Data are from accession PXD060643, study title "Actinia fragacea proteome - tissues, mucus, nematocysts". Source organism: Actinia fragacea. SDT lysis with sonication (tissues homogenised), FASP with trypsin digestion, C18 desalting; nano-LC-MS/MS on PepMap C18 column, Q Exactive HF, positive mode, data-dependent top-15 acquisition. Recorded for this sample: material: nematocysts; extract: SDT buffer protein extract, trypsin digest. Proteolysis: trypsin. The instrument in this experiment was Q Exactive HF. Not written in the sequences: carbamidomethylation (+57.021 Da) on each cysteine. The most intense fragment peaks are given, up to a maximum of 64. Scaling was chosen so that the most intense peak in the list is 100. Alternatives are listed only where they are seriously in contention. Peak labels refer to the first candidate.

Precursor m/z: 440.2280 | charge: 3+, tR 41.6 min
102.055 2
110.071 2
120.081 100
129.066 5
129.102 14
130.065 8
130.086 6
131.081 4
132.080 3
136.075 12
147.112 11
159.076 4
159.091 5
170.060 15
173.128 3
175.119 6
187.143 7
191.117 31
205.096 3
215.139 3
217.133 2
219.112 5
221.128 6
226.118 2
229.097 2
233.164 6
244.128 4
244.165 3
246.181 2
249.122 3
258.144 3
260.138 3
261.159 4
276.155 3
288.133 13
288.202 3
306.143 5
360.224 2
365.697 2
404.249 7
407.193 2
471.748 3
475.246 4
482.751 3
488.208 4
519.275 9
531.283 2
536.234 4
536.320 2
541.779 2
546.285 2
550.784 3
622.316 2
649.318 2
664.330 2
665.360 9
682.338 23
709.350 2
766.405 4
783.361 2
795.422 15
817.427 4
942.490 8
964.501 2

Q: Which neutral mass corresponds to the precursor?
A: 1317.662 Da [(m/z − 1.00728) × 3].

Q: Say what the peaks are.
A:
m/z 147.112: y1
m/z 276.155: y2
m/z 404.249: y3
m/z 519.275: y4
m/z 260.138: y4(2+)
m/z 682.338: y5
m/z 795.422: y6
m/z 942.490: y7
m/z 471.748: y7(2+)
m/z 550.784: y9(2+)
m/z 219.112: b2
m/z 129.102: y1-H2O
m/z 130.086: y1-NH3
m/z 258.144: y2-H2O
m/z 664.330: y5-H2O
m/z 541.779: y9-H2O(2+)
m/z 191.117: a2
m/z 131.081: int GT-CO
m/z 159.076: int GT
m/z 205.096: int FG
m/z 221.128: int TF-CO
m/z 233.164: int FL-CO
m/z 244.128: int DK
m/z 249.122: int TF
m/z 261.159: int FL
m/z 288.133: int FGT-H2O
m/z 306.143: int FGT
m/z 407.193: int YDK
m/z 536.234: int YDKE
m/z 102.055: Imm-E
m/z 120.081: Imm-F
m/z 136.075: Imm-Y

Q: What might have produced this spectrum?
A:
1. AFGTFLYDKEK | firm, 99%

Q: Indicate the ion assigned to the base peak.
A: m/z 120.081 is identified as Imm-F, representing the immonium ion of phenylalanine.

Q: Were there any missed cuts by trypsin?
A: Missed sites: 1, after K9.

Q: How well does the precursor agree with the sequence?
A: The calculated m/z comes out at 440.2274, for an error of +1.3 ppm.

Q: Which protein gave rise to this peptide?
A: Sodium/potassium-transporting ATPase subunit beta-1-like (LOC116291650, A0A6P8HFV6, Actinia tenebrosa), residues 22 to 32.